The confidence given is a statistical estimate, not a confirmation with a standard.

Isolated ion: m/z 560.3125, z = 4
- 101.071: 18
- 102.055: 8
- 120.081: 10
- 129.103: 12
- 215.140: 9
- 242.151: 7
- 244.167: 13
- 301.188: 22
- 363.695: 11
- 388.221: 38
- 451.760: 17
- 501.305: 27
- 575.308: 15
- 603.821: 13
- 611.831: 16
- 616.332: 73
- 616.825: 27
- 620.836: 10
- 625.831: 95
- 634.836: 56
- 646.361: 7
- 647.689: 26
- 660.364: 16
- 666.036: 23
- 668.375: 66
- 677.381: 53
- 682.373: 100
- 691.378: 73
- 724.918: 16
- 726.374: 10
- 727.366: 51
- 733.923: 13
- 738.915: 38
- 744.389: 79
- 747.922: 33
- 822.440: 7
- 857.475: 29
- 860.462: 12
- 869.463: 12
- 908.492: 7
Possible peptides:
1) ELERESGRPLTILQDLSGPK (0.90)
Mods: none | Precursor mass error: +8.6 ppm | Matched intensity: 74% | Backbone bonds with an ion: 9 of 19 | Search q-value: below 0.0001 | From protein: Pyruvate kinase (pyk, Q728T8) | Location: 51-70 | Residues the ladder does not order: E1-L2, E3-T11, P19-K20
Matched peaks: 244.167 = y2 | 301.188 = y3 | 388.221 = y4 | 501.305 = y5 | 616.332 = y6 | 744.389 = y7 | 857.475 = y8 | 666.036 = y18 3+ | 634.836 = b11 2+ | 691.378 = b12 2+ | 747.922 = b13 2+ | 869.463 = b15 2+ | 129.103 = y1-H2O | 242.151 = y5-H2O 2+ | 726.374 = y7-H2O | 727.366 = y7-NH3 | 363.695 = y7-H2O 2+ | 575.308 = b10-H2O 2+ | 625.831 = b11-H2O 2+ | 682.373 = b12-H2O 2+ | 738.915 = b13-H2O 2+ | 860.462 = b15-H2O 2+ | 102.055 = a1 | 215.140 = a2 | 101.071 = imm Q

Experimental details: Species in the dataset: Nitratidesulfovibrio vulgaris str. Hildenborough and Methanococcus maripaludis S2. The sample: material: whole cells; medium: CCMA medium, anaerobic, 37 °C; time: stationary phase. The sample was digested using trypsin. Fragment spectra were generated by HCD and measured on Orbitrap Exploris 480.